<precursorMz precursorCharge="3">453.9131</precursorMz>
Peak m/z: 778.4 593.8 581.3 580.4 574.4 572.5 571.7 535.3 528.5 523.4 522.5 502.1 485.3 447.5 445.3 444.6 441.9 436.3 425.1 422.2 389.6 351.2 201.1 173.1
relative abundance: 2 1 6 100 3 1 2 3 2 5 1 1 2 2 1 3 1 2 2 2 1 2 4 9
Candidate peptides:
  SINWQDLVEKK [0.60]
Precursor neutral mass: 1358.717 Da
Fragment matches:
  523.4 y8^2
  580.4 y9^2
  201.1 b2
  173.1 a2

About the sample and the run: Organism of origin: Magallana gigas. Conditions of this sample: material: gill mitochondria; extract: phosphoprotein-enriched mitochondrial proteins. Proteins were subjected to digestion with trypsin. Fragment tolerance: 0.5 m/z.